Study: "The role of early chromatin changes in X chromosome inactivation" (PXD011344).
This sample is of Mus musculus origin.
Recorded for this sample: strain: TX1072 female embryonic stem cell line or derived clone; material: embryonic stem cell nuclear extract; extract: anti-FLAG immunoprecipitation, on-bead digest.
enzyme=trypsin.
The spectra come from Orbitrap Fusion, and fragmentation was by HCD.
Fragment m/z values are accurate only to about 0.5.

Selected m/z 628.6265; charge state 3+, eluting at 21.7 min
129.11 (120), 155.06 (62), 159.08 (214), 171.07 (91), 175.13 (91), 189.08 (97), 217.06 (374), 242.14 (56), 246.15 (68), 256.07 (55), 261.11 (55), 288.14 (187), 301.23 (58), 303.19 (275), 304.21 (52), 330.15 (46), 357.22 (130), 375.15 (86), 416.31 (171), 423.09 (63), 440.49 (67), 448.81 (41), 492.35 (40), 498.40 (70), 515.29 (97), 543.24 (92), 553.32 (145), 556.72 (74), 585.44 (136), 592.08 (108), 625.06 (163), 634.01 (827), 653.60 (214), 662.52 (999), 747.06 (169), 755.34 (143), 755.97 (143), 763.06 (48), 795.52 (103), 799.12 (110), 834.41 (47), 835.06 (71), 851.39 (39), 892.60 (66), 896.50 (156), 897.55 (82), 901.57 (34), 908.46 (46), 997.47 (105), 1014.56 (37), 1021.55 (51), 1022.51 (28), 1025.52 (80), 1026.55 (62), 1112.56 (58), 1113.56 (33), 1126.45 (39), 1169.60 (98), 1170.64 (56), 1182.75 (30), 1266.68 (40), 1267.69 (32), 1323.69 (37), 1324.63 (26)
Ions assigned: 175.13: y1, 246.15: y2, 303.19: y3, 416.31: y4, 553.32: y5, 795.52: y7, 896.50: y8, 448.81: y8^2+, 1025.52: y9, 1112.56: y10, 1169.60: y11, 585.44: y11^2+, 1266.68: y12, 634.01: y12^2+, 1323.69: y13, 662.52: y13^2+, 755.34: y14^2+, 799.12: y15^2+, 834.41: y16^2+, 217.06: b2, 288.14: b3, 375.15: b4, 625.06: y12-H2O^2+, 357.22: b4-H2O, 543.24: b5-H2O, 189.08: a2, 159.08: imm(W), 897.55: y8 M+1, 1026.55: y9 M+1, 1113.56: y10 M+1, 1170.64: y11 M+1, 1267.69: y12 M+1, 1324.63: y13 M+1
Matches:
1) TDASWGPGSETNQHIGAR	very high
Modifications: none; Monoisotopic mass: 1882.8558 Da; Precursor mass error: +1.0 ppm; Cleavages seen: 15 of 17; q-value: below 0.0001; Precursor neutral mass: 1882.858 Da; Order not fixed by the main ion series: T1-D2, N12-Q13